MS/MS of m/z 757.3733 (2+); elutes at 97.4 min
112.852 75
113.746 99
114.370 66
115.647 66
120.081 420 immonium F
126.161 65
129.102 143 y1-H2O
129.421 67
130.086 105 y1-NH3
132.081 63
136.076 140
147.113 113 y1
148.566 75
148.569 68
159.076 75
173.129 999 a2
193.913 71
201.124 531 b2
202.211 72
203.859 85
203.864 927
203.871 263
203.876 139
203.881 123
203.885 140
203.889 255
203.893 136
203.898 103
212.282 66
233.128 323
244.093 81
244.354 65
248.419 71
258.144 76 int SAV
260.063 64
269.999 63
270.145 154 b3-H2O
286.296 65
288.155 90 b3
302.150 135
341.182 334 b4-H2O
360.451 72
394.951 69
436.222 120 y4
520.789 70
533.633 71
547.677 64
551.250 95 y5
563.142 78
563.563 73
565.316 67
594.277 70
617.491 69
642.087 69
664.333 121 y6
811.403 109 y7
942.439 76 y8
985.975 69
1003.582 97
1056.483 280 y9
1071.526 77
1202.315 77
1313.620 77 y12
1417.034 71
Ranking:
  SLSAVNMFLDSMAK: 0.99
Formula: C65H108N16O21S2
Error: +0.3 ppm
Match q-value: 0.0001
Observed mass: 1512.732 Da
Residues whose order the peaks leave open: S1-L2, A4-V5, S11-A13

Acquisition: Proteins were subjected to digestion with trypsin. Note that the instrument was Q Exactive.